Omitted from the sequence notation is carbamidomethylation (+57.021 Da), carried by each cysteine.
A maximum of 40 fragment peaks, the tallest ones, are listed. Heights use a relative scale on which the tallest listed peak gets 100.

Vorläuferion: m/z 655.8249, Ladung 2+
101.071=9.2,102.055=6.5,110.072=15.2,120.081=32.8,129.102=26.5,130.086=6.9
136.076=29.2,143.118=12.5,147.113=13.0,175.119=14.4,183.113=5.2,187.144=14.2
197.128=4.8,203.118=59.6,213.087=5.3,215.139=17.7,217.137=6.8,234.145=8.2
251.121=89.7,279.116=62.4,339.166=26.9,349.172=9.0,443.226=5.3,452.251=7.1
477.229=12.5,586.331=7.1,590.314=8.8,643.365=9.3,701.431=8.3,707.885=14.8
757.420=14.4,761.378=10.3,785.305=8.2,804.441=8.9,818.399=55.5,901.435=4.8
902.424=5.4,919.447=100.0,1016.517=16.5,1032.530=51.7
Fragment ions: 101.071 -> Q immonium; 120.081 -> F immonium; 129.102 -> y1-18; 130.086 -> y1-17; 147.113 -> y1; 187.144 -> int(IT-28); 197.128 -> int(IT-18); 215.139 -> int(IT); 234.145 -> y2; 251.121 -> a2; 279.116 -> b2; 349.172 -> y3; 477.229 -> y4; 590.314 -> y5; 761.378 -> y7; 818.399 -> y8; 901.435 -> y9-18; 902.424 -> y9-17; 919.447 -> y9; 1032.530 -> y10
Best match: FMITGGNLQDSK - 99%
Mods: none; Theoretical neutral mass: 1309.6336 Da; Share of listed intensity explained: 66%; Source protein: Deoxyribonuclease TATDN1 (TATDN1, Q6P1N9); Residues: 47-58; Species: Homo sapiens; Measured neutral mass: 1309.635 Da; Residues the ladder does not order: F1-M2, G6-N7

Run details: Sample origin: Homo sapiens. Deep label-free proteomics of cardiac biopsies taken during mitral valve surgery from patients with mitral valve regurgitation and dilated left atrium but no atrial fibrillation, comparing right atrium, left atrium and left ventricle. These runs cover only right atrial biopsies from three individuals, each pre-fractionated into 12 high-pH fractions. Recorded for this sample: material: right atrium biopsy; clinical group: mitral valve regurgitation; fraction: 10. Proteins were proteolysed with trypsin. These are HCD spectra acquired on Q Exactive.